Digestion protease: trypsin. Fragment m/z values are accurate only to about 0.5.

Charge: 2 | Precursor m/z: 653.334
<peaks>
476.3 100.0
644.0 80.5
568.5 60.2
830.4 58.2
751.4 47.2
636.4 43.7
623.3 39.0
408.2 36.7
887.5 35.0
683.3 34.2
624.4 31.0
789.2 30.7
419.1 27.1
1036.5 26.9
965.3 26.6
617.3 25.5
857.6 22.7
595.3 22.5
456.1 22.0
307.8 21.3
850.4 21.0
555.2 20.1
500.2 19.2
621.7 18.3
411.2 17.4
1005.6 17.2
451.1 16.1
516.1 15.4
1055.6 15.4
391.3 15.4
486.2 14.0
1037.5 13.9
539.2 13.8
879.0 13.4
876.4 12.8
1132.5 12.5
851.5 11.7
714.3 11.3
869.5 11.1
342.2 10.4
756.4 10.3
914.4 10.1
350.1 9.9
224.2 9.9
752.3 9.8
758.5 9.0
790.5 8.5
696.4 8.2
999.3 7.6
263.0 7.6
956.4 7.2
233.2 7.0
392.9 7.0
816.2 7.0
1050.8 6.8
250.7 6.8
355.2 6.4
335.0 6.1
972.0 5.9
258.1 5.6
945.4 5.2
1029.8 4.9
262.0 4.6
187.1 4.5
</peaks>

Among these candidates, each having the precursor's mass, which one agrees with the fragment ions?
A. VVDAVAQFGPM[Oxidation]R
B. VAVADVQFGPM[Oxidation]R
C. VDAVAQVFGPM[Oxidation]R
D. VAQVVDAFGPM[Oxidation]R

Answer: B

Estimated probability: 99%
Peak annotations:
ion	m/z
y4+	476.3
prec-H2O++	644.0
y10++	568.5
b8+	830.4
y6+	751.4
y5+	623.3
b9+	887.5
b7+	683.3
y3+	419.1
y9+	1036.5
y8+	965.3
b5+	456.1
y7+	850.4
b6+	555.2
y9+ M+1	1037.5
y7+ M+1	851.5
b9-H2O+	869.5
y6+ M+1	752.3
a10+	956.4